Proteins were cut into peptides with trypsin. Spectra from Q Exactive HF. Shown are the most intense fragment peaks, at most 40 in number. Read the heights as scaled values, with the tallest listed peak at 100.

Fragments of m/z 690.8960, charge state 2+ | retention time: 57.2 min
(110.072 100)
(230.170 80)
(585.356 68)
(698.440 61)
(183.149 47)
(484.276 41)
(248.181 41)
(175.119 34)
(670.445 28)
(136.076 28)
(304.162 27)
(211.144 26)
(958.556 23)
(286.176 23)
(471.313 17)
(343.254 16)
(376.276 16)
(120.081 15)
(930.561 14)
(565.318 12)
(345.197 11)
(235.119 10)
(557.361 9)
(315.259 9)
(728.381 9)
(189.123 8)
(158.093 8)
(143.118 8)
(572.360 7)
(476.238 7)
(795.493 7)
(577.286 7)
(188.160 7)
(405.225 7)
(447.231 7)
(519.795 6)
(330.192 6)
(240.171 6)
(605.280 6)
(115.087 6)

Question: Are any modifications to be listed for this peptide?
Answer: Yes, report a TMT 6/10/11-plex tag on the N-terminus.

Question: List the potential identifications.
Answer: [+229.1629]-LQNIPYHPLG
Confidence: 99%

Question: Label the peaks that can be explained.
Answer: 189.12 is y2 | 286.18 is y3 | 343.25 is b1 | 471.31 is b2 | 585.36 is b3 | 698.44 is b4 | 795.49 is b5 | 958.56 is b6 | 405.23 is y4-H2O | 447.23 is y8-NH3^2 | 315.26 is a1 | 557.36 is a3 | 670.45 is a4 | 930.56 is a6 | 183.15 is int IP-CO | 211.14 is int IP | 235.12 is int HP | 110.07 is imm(H) | 136.08 is imm(Y) | 230.17 is tag ion

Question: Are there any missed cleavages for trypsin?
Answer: No missed sites.

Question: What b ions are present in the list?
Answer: b1, b2, b3, b4, b5 and b6.

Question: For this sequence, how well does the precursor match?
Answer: Theory gives m/z 690.8955; the error is then +0.7 ppm.

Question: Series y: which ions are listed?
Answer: y2 and y3.